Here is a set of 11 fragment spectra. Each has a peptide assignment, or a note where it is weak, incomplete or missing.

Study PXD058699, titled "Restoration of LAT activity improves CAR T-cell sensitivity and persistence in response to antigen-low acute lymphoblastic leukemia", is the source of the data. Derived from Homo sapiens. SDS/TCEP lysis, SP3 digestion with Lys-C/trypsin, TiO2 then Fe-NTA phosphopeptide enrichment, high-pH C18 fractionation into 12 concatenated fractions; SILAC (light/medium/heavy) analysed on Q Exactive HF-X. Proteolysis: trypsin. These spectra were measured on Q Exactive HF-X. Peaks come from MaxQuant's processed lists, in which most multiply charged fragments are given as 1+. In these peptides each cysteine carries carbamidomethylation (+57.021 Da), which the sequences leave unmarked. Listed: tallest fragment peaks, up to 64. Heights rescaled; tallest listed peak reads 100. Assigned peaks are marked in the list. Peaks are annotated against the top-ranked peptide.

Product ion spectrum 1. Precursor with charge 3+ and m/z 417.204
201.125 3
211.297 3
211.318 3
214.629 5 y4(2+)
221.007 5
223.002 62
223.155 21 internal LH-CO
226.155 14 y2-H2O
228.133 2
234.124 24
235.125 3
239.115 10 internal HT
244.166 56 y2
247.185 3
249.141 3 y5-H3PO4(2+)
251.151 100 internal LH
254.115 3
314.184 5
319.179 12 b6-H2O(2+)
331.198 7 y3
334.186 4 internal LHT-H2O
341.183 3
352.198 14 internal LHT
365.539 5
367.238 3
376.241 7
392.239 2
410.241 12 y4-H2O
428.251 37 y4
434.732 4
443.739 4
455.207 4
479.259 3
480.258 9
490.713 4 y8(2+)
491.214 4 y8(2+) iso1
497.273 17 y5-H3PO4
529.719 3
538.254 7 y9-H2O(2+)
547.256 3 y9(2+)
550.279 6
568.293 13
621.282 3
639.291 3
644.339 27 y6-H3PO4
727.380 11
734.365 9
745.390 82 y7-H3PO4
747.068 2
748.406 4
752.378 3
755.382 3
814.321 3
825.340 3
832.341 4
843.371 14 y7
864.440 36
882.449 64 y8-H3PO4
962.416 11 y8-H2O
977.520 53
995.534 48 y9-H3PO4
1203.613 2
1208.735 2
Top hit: GVLHTFS(+79.97)PSPK [0.99]

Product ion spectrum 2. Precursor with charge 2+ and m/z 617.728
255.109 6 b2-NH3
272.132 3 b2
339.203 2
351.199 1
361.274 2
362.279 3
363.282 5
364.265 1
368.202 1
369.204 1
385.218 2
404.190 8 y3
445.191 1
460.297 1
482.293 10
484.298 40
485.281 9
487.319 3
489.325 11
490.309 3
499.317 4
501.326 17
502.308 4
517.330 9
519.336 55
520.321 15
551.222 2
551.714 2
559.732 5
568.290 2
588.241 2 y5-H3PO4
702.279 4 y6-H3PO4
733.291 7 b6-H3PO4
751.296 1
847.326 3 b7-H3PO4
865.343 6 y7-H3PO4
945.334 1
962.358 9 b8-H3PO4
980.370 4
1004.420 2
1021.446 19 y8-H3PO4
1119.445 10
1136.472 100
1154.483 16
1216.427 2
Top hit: DRYNS(+79.97)DNDR [0.95]

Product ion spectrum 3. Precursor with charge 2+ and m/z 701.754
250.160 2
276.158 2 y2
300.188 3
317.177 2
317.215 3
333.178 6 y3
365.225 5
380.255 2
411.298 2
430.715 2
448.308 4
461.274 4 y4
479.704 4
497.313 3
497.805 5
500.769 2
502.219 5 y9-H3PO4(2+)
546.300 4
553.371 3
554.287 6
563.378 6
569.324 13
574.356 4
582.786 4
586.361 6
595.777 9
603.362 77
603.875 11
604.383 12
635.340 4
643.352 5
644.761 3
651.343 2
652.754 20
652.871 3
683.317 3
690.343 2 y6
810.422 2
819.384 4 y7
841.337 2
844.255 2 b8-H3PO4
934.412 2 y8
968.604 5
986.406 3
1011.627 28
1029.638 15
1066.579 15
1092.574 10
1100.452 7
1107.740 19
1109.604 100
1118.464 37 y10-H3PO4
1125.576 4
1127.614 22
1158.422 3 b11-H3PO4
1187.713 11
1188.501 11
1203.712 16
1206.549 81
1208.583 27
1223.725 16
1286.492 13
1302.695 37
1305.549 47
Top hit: DADS(+79.97)DENDKGEK [0.90]
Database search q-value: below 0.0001

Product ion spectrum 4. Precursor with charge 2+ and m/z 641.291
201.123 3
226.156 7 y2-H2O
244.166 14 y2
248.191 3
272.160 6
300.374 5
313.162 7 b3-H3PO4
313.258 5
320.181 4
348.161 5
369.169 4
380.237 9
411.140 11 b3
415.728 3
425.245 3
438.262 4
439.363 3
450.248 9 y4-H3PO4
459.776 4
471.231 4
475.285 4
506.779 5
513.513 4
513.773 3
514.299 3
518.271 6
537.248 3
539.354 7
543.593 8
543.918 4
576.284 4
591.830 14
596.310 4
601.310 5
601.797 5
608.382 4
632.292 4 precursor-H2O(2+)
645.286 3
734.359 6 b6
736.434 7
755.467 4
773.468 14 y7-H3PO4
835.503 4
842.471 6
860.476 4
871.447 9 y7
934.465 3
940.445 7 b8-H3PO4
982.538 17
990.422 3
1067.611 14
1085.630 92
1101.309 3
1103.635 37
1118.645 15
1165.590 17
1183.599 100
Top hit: SRS(+79.97)PIIHS(+79.97)PK [0.55] or S(+79.97)RSPIIHS(+79.97)PK [0.35]
The peaks do not settle the modification site.

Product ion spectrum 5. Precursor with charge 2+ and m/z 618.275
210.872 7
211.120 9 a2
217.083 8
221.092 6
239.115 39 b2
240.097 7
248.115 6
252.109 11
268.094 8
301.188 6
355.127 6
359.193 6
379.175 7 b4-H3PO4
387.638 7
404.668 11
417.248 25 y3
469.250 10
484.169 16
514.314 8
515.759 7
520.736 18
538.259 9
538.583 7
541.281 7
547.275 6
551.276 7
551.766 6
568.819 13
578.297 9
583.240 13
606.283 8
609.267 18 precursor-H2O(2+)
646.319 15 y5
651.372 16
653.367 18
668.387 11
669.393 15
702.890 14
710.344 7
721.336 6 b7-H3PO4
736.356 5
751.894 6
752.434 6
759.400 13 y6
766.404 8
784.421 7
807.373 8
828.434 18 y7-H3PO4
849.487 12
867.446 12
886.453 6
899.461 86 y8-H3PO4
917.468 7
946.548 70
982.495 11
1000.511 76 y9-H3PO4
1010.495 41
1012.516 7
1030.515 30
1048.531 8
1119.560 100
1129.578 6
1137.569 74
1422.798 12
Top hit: HTAS(+79.97)INDLER [0.98]
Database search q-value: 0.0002

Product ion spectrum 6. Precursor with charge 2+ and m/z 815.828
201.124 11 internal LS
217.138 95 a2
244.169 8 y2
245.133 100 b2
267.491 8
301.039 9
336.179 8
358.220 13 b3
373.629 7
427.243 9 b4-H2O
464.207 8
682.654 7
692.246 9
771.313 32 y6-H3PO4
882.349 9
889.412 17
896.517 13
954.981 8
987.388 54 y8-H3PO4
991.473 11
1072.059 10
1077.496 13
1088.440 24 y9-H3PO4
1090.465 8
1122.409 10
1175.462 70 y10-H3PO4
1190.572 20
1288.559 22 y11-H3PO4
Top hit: LMLSTSEYS(+79.97)QS(+79.97)PK [0.70] or LMLSTSEY(+79.97)SQS(+79.97)PK [0.20] or LMLSTSEY(+79.97)S(+79.97)QSPK [0.05]
The peaks do not settle the modification site.

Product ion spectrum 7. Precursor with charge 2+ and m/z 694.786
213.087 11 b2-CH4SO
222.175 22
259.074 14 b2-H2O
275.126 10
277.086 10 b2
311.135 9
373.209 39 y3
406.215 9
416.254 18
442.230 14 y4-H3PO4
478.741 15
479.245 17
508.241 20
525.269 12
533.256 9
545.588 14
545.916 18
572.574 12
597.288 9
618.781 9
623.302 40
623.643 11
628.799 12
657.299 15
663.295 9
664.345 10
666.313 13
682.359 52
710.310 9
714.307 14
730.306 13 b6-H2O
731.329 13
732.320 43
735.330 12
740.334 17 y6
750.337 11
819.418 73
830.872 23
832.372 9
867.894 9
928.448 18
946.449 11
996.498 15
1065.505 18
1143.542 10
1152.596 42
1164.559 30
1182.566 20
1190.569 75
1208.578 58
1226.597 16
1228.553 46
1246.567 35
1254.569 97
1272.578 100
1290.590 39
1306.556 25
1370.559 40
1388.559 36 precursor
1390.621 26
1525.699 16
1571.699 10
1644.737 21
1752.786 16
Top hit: EM(+15.99)EDKVTS(+79.97)PEK [0.80] or EM(+15.99)EDKVT(+79.97)SPEK [0.05]
The peaks do not settle the modification site.

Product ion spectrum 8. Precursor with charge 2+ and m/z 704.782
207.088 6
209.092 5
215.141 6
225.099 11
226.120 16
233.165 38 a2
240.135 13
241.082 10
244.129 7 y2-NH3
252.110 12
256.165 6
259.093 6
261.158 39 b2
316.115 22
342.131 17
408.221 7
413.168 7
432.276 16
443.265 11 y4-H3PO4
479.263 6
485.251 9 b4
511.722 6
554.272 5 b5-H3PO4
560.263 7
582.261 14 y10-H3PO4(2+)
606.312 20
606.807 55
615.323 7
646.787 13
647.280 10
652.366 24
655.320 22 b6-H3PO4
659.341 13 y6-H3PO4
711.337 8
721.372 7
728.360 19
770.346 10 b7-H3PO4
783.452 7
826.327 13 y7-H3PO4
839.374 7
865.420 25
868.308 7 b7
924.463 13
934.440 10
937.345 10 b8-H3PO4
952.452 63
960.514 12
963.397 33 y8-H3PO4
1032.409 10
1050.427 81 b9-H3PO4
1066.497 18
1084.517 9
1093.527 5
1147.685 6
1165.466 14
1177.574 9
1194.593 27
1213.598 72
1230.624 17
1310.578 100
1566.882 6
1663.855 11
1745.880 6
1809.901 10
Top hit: FLSHS(+79.97)TDS(+79.97)LNK [0.95]
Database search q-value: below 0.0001

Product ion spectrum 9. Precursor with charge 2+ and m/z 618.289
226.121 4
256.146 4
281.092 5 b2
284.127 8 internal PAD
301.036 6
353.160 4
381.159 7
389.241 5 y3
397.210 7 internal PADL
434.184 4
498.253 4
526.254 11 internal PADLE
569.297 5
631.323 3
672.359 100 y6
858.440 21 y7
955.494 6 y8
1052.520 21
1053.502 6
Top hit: LS(+79.97)PWPADLEK [0.90]
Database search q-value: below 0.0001

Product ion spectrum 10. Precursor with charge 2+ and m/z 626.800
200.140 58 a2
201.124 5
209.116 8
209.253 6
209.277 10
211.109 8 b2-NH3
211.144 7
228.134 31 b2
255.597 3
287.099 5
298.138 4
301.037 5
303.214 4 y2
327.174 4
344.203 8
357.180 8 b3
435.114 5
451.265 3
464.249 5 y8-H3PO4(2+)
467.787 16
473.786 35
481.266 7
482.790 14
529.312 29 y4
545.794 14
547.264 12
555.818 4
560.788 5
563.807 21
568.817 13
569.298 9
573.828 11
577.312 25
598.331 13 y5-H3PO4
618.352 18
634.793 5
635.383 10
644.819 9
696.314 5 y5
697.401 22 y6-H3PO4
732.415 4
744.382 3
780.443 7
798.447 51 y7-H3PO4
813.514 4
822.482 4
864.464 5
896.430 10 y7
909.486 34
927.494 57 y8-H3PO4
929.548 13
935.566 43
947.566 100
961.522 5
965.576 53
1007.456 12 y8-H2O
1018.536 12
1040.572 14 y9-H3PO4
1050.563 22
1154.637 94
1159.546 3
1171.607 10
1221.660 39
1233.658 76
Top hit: NLETVS(+79.97)PERK [0.99]
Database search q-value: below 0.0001

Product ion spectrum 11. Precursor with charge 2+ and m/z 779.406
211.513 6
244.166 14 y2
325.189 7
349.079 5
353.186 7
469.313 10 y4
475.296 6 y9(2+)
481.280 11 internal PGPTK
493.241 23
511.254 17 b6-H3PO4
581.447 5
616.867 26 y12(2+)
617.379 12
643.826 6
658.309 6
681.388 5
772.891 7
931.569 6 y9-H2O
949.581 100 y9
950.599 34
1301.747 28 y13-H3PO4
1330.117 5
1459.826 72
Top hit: SAS(+79.97)PSVPGPTKPKPK [0.80] or S(+79.97)ASPSVPGPTKPKPK [0.10]
The peaks do not settle the modification site.